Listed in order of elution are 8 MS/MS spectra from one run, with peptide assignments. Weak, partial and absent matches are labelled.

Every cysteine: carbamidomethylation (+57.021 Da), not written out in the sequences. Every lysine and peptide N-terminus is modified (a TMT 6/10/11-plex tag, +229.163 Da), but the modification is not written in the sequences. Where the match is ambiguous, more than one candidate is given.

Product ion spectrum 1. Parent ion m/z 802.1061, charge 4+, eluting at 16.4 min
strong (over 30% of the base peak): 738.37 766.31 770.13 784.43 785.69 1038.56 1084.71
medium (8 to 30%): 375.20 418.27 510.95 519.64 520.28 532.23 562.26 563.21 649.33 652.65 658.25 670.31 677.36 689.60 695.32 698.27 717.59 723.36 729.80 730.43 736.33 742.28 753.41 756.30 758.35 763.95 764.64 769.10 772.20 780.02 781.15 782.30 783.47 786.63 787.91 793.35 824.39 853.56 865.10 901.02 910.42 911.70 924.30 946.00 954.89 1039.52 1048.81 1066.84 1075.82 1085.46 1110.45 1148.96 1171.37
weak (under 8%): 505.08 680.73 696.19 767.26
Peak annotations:
418.27: y4+
505.08: y5+ +S
562.26: y6+ +G
649.33: y7+ +S
736.33: y8+ +S
1110.45: y11+ +NME
954.89: y18++
1084.71: y20++ +PY
1148.96: y21++ +Q
532.23: b3+ +QSS
695.32: b4+ +Y
910.42: b6+ +SQ
1038.56: b7+ +Q
677.36: b4-H2O+
563.21: y6+ M+1
696.19: b4+ M+1
1039.52: b7+ M+1
Best candidate: QSSYSQQPYNNQGQQQNMESSGSQ[Deamidated]GGR, probability 95%
Chemical formula: C125[13C]4H198N41[15N]O52S
Precursor mass error: -0.4 ppm
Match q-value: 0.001
Protein's organism: Homo sapiens

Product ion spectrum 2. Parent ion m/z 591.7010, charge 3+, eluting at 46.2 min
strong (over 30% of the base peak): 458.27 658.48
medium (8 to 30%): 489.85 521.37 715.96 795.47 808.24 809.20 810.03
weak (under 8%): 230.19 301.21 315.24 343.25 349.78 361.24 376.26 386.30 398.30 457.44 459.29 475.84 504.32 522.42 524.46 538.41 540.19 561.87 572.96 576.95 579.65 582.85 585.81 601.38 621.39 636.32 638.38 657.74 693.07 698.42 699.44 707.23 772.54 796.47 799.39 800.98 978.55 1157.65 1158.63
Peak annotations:
376.26: y1+ +K
504.32: y2+ +Q
601.38: y3+ +P
301.21: y3++
698.42: y4+ +P
349.78: y4++
795.47: y5+ +P
398.30: y5++
576.95: y6++ +K
658.48: y7++ +Y
715.96: y8++ +N[Deamidated]
343.25: b1+ +L
458.27: b2+ +N[Deamidated]
621.39: b3+ +Y
978.55: b4+ +K
489.85: b4++
538.41: b5++ +P
585.81: precursor-H2O+++
459.29: b2+ M+1
796.47: y5+ M+1
Best candidate: LN[Deamidated]YKPPPQK, probability 99%
Chemical formula: C75[13C]12H140N15[15N]3O20
Precursor mass error: +0.4 ppm
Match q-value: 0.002
Protein's organism: Homo sapiens

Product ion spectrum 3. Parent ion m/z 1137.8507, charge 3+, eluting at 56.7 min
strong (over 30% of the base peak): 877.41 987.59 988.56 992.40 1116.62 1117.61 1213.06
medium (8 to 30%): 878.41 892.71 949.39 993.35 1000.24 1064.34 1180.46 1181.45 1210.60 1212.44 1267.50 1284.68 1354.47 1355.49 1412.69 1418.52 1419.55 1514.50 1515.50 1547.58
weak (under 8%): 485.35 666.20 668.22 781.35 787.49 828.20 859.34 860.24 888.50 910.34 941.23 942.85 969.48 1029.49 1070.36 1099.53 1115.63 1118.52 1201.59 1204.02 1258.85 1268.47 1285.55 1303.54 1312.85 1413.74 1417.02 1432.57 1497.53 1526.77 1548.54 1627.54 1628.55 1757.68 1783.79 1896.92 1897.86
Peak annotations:
666.20: y6+
877.41: y8+ +PN
992.40: y9+ +D
1180.46: y11+ +GM
1267.50: y12+ +S
1354.47: y13+ +S
1514.50: y14+ +C
1627.54: y15+ +I
942.85: y17++ +QE
1000.24: y18++ +N
1064.34: y19++ +Q
1212.44: y22++ +EPA
1312.85: y24++ +TV
787.49: b5+
888.50: b6+ +T
987.59: b7+ +V
1116.62: b8+ +E
1284.68: b10+ +PA
1412.69: b11+ +Q
1526.77: b12+ +N
1783.79: b14+ +QE
892.71: b14++
1896.92: b15+ +I
949.39: b15++
859.34: y8-H2O+
1497.53: y14-NH3+
1303.54: y24-H2O++
969.48: b7-H2O+
878.41: y8+ M+1
988.56: b7+ M+1
993.35: y9+ M+1
1117.61: b8+ M+1
1181.45: y11+ M+1
1268.47: y12+ M+1
1285.55: b10+ M+1
1355.49: y13+ M+1
1413.74: b11+ M+1
1515.50: y14+ M+1
1628.55: y15+ M+1
1897.86: b15+ M+1
Best candidate: LTSQQTVEPAQNQEICSSGMDPNSDDSSR with an M+1 precursor, probability 95%
Chemical formula: C132[13C]4H221N40[15N]O57S2
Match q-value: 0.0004
Protein's organism: Homo sapiens

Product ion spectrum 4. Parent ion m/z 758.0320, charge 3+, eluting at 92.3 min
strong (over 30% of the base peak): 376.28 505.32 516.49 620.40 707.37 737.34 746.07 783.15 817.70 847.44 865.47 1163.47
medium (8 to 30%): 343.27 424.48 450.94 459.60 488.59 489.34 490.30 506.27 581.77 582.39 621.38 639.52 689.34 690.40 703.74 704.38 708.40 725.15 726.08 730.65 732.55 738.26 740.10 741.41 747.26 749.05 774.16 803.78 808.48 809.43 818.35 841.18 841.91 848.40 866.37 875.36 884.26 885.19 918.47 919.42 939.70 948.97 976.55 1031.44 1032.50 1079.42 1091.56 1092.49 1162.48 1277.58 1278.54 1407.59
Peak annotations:
376.28: y1+ +K
505.32: y2+ +E
620.40: y3+ +D
707.37: y4+ +S
808.48: y5+ +T
865.47: y6+ +G
343.27: b1+ +I
918.47: b6+
1031.44: b7+ +L
516.49: b7++
1162.48: b8+ +M
581.77: b8++
1277.58: b9+ +D
639.52: b9++
703.74: b10++ +E
732.55: b11++ +G
783.15: b12++ +T
689.34: y4-H2O+
690.40: y4-NH3+
847.44: y6-H2O+
1091.56: y8-H2O+
817.70: b13-H2O++
506.27: y2+ M+1
621.38: y3+ M+1
708.40: y4+ M+1
1092.49: y8-H2O+ M+1
1278.54: b9+ M+1
Best candidate: IPDSEM[Oxidation]LMDEGTSDEK with an M+1 precursor, probability 98%
Chemical formula: C88[13C]8H157N19[15N]2O37S2
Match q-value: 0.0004
Protein's organism: Homo sapiens

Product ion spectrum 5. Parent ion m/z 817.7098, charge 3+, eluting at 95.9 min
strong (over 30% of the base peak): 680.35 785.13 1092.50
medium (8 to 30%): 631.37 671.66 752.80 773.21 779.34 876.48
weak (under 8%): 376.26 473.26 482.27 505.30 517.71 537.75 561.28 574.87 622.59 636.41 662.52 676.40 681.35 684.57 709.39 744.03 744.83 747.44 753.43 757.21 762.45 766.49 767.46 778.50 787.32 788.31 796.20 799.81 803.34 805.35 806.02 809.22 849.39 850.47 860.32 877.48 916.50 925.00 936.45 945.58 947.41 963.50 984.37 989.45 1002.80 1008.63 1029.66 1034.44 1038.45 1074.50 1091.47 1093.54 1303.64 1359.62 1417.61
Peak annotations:
376.26: y1+ +K
505.30: y2+ +E
636.41: y3+ +M
860.32: y5+ +GS[Phospho]
947.41: y6+ +S
1034.44: y7+ +S
1359.62: y10+ +PNN
680.35: y10++
744.83: y11++ +E
788.31: y12++ +S
676.40: b4+
747.44: b5+ +A
876.48: b6+ +E
963.50: b7+ +S
1092.50: b8+ +E
1303.64: b10+ +PN
709.39: b11++ +N
752.80: b12++ +S
1038.45: b17++
762.45: y5-H3PO4+
849.39: y6-H3PO4+
936.45: y7-H3PO4+
631.37: y10-H3PO4++
779.34: y12-H2O++
1074.50: b8-H2O+
744.03: b12-H2O++
787.32: b13-H2O++
925.00: b16-H3PO4++
989.45: b17-H3PO4++
671.66: y10-H2O++ or y10-NH3++
785.13: precursor-H3PO4+++
877.48: b6+ M+1
1093.54: b8+ M+1
Best candidate: IAFDAESEPNNSSGS[Phospho]MEK, probability 95%
Chemical formula: C94[13C]8H162N23[15N]2O40PS
Precursor mass error: -0.1 ppm
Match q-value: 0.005
Protein's organism: Homo sapiens

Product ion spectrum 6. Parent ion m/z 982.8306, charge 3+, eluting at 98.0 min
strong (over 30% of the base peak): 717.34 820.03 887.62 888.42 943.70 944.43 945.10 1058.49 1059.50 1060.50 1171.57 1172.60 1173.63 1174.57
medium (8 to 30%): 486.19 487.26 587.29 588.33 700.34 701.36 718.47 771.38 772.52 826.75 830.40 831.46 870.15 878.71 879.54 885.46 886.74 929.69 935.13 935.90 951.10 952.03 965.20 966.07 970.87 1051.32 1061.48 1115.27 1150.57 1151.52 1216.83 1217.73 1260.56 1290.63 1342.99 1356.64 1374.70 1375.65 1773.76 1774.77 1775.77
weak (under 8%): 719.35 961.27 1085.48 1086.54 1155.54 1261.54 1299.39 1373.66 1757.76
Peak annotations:
486.19: y4+
587.29: y5+ +T
700.34: y6+ +L
771.38: y7+ +A
885.46: y8+ +N
1085.48: y10+ +SL
1172.60: y11+ +S
1373.66: y13+ +NS
943.70: y18++
717.34: b5+
830.40: b6+ +I
1058.49: b8+ +LD
1155.54: y11-NH3+
1356.64: y13-NH3+
886.74: b15++ or y17++
1171.57: b9+ or y22++
1173.63: y11+ M+1
Best candidate: NNSGDILDIPSSQNSSSLNALTHSSR with an M+3 precursor, probability 90%
Chemical formula: C117[13C]4H200N37[15N]O47
Protein's organism: Homo sapiens

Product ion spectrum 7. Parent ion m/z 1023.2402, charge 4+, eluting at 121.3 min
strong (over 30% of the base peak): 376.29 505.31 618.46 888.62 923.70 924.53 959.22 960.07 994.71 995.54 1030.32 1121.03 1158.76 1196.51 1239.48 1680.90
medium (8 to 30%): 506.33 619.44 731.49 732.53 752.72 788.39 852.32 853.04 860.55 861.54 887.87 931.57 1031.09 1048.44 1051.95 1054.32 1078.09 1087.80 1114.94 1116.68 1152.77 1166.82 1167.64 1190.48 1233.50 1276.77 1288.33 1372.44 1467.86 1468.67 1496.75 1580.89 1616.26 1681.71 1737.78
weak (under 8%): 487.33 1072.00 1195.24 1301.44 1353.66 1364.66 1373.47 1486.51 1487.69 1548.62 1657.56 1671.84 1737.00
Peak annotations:
376.29: y1+ +K
505.31: y2+ +E
618.46: y3+ +L
731.49: y4+ +L
860.55: y5+ +E
931.57: y6+ +A
1051.95: y19++
752.72: b11++
788.39: b12++ +A
853.04: b13++ +E
888.62: b14++ +A
1030.32: b18++
1087.80: b19++ +N
1166.82: b21++ +GT
1195.24: b22++ +G
1288.33: b24++ +GE
1467.86: b27++ +EDD
1737.00: b33++
487.33: y2-H2O+
1078.09: y20-H2O++
959.22: y17++ or b16++
506.33: y2+ M+1
619.44: y3+ M+1
732.53: y4+ M+1
861.54: y5+ M+1
Best candidate: RPQFSPTGDCQ[Deamidated]AEAAAAANGTGGEEDDGPAAELLEK, probability 20%; RPQ[Deamidated]FSPTGDCQAEAAAAANGTGGEEDDGPAAELLEK, probability 20%; RPQFSPTGDCQAEAAAAAN[Deamidated]GTGGEEDDGPAAELLEK, probability 10%
The doubt is over which residue is modified.

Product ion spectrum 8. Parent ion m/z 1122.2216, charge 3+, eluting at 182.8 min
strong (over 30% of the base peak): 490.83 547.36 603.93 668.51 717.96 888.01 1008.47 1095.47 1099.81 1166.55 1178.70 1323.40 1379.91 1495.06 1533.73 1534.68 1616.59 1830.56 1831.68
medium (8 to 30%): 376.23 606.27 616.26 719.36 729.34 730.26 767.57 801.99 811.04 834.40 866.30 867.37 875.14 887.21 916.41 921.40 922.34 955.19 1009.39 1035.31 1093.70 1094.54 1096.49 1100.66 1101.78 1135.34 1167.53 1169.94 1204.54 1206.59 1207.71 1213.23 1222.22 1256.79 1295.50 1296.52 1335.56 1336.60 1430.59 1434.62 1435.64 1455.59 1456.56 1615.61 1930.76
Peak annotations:
376.23: y1+ +K
606.27: y3+ +TE
719.36: y4+ +I
834.40: y5+ +D
921.40: y6+ +S
1008.47: y7+ +S
1095.47: y8+ +S
1166.55: y9+ +A
1295.50: y10+ +E
1455.59: y11+ +C
1615.61: y12+ +C
1830.56: y14+ +SQ
616.26: b3+ +EQE
729.34: b4+ +L
866.30: b5+ +H
490.83: b6++ +N
547.36: b7++ +L
1206.59: b8+ +L
603.93: b8++
1335.56: b9+ +E
668.51: b9++
1434.62: b10+ +V
717.96: b10++
1533.73: b11+ +V
767.57: b11++
811.04: b12++ +S
875.14: b13++ +Q
955.19: b14++ +C
1035.31: b15++ +C
1099.81: b16++ +E
1178.70: b18++ +AS
1222.22: b19++ +S
1323.40: b21++ +SD
1379.91: b22++ +I
1495.06: b24++ +TE
801.99: b12-H2O++
1169.94: b18-NH3++ or b18-H2O++
867.37: b5+ M+1
922.34: y6+ M+1
1009.39: y7+ M+1
1096.49: y8+ M+1
1167.53: y9+ M+1
1207.71: b8+ M+1
1336.60: b9+ M+1
1435.64: b10+ M+1
1534.68: b11+ M+1
1831.68: y14+ M+1
Best candidate: EQELHNLLEVVSQCCEASSSDITEK with an M+1 precursor, probability 98%
Chemical formula: C134[13C]8H233N35[15N]2O52S2
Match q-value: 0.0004
Protein's organism: Homo sapiens

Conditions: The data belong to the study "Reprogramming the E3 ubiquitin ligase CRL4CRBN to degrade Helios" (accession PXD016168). Species of origin: Homo sapiens. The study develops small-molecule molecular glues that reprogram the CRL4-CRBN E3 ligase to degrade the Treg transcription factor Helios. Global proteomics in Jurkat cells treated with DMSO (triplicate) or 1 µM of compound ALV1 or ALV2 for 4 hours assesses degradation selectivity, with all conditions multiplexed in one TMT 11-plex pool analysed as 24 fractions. Recorded for this sample: run type: fraction series; strain: Jurkat; material: cells; health: T-cell acute lymphoblastic leukemia cell line; time: 4 hours; tmt channels: vehicle (DMSO) x3, ALV1 1 µM, ALV2 1 µM; fraction: 6. Enzyme used for proteolysis: trypsin. The peptide ions were fragmented by CID; the mass spectrometer was Orbitrap Fusion Lumos. Fragment masses are of low resolution, good to about 0.5 m/z.